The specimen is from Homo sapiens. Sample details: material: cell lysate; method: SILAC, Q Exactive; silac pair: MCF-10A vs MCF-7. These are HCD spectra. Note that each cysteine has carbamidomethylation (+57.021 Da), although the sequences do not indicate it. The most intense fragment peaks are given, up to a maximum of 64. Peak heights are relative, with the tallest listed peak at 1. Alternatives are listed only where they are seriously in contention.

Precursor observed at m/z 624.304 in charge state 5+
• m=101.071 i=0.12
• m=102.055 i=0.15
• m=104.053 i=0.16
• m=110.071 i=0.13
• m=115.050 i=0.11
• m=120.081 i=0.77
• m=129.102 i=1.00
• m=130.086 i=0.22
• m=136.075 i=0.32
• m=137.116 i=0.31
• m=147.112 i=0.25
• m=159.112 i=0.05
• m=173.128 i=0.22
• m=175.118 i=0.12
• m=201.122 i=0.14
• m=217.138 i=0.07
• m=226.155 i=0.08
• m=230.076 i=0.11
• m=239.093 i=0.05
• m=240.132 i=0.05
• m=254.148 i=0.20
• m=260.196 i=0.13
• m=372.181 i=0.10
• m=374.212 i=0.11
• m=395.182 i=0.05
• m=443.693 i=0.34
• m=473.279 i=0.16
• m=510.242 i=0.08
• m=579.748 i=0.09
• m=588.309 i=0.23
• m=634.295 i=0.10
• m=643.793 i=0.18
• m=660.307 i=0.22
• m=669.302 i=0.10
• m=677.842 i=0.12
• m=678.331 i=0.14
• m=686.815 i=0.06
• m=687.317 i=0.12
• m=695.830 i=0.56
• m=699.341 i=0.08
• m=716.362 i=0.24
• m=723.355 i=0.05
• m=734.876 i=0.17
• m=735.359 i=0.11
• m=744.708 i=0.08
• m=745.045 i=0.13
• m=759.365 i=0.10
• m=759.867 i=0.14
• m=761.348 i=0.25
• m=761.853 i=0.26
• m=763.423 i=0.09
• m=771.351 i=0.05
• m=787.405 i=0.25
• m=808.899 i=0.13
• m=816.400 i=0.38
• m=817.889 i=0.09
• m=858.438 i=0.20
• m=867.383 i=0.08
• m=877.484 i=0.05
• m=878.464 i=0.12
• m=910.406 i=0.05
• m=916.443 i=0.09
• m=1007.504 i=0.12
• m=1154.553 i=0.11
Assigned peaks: 147.112 y1 +K | 260.196 y2 +L | 763.423 y6 | 878.464 y7 +D | 1007.504 y8 +E | 1154.553 y9 +F | 734.876 y12^2 +GEK | 816.400 y13^2 +Y | 744.708 y20^3 | 115.050 b2 +GG | 230.076 b3 +D | 634.295 b6 +FTR | 771.351 b7 +H | 443.693 b8^2 +N[Deamidated] | 579.748 b12^2 | 643.793 b13^2 +K | 687.317 b14^2 +S | 129.102 y1-18 | 130.086 y1-17 | 510.242 internal TRHN[Deamidated] | 102.055 Imm-E | 110.071 Imm-H | 120.081 Imm-F | 136.075 Imm-Y | 745.045 y20^3 13C
Putative IDs: {"GGDFTRHN[Deamidated]GTGGKSIYGEKFEDENFILK": "99%"}
Monoisotopic mass: 3116.4839 Da | Matched intensity: 49% | Bond coverage: 16 of 27 | Protein match: Peptidyl-prolyl cis-trans isomerase A (PPIA, P62937) | Protein's organism: Homo sapiens | Neutral mass: 3116.484 Da | Residues the ladder does not order: F4-R6, G9-G12, G17-K19, E23-I26